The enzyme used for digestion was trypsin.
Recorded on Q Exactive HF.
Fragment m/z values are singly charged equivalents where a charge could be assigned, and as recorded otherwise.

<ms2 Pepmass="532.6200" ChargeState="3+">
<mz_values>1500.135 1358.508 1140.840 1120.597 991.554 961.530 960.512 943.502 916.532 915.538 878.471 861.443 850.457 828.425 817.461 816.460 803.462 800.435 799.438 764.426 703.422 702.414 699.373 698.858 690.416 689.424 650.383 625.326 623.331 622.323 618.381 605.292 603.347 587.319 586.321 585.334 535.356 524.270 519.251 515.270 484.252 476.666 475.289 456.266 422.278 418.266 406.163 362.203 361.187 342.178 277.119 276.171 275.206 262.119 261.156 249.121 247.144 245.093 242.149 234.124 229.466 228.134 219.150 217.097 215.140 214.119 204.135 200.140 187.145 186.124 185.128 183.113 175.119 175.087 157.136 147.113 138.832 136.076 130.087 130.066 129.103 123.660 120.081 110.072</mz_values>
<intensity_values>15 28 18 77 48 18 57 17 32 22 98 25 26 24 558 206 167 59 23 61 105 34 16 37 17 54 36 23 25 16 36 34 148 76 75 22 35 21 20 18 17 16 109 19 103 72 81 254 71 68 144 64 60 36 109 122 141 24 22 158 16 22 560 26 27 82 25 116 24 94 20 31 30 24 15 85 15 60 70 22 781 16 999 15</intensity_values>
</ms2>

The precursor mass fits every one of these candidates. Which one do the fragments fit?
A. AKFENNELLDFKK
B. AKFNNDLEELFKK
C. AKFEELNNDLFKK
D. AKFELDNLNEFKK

Answer: C

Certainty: near certain
What each peak is: y_1 +K (147.113); y_2 +K (275.206); y_3 +F (422.278); y_4 +L (535.356); y_5 +D (650.383); y_6 +N (764.426); y_7 +N (878.471); y_8 +L (991.554); y_9 +E (1120.597); y_10²⁺ +E (625.326); y_11²⁺ +F (698.858); b_2 +AK (200.140); b_5 +FEE (605.292); y_1-H2O (129.103); y_1-NH3 (130.087); y_7-NH3 (861.443); b_2-NH3 (183.113); int LNN (342.178); int FEE (406.163); imm. F (120.081)